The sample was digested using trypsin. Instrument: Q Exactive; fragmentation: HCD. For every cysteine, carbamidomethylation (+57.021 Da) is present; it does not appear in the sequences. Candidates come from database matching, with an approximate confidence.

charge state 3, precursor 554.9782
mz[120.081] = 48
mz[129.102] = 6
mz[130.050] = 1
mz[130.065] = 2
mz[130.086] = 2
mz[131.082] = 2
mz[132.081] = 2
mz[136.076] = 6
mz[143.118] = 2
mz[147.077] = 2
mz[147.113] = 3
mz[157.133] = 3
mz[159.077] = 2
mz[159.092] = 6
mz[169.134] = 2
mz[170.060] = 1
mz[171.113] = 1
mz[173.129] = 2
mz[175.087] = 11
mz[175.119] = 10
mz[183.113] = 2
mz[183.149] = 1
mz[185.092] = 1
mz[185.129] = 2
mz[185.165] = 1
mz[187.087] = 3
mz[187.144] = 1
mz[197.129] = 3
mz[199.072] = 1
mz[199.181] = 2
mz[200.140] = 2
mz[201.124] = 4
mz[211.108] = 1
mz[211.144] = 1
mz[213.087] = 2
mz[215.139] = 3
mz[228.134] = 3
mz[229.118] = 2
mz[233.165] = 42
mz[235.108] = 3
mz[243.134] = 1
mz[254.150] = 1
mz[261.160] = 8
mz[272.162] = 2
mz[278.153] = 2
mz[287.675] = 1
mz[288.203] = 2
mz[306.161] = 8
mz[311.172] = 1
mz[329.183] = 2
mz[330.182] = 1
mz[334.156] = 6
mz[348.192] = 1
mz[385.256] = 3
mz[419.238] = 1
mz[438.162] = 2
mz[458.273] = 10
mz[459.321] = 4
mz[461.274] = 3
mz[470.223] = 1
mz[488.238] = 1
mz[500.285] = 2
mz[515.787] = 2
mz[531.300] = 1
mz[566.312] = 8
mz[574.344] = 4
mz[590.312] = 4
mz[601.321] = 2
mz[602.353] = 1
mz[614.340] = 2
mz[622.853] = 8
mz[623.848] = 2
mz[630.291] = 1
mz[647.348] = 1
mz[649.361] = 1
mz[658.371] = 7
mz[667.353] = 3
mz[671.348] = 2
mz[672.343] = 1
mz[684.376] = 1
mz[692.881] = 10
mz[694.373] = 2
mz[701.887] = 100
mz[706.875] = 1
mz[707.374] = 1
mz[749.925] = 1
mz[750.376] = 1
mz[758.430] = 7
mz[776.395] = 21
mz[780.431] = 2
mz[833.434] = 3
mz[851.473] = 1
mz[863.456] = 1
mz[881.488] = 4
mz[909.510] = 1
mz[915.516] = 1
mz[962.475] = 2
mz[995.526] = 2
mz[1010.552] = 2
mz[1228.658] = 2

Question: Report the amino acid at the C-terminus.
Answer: The residue is arginine (R).

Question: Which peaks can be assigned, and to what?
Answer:
  701.887 y12++
  120.081 F immonium
  233.165 a2
  692.881 y12-H2O++
  458.273 y7++
  175.119 y1
  622.853 y10++
  261.160 b2
  566.312 y9++
  658.371 y11++
  758.430 y13++
  574.344 y4
  201.124 IS internal
  157.133 AI-CO internal
  215.139 IT internal
  197.129 IT-H2O internal
  183.113 IS-H2O internal
  173.129 IS-CO internal
  159.077 SA internal
  229.118 DL internal
  515.787 y8++
  614.340 y10-NH3++
  131.082 SA-CO internal
  185.129 AI internal
  272.162 ISA internal
  348.192 b3
  649.361 y11-H2O++
  287.675 y4++
  187.144 IT-CO internal
  254.150 ISA-H2O internal
  330.182 b3-H2O
  672.343 y5-NH3

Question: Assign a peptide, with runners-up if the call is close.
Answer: FISAITDLLDDKRR - 0.99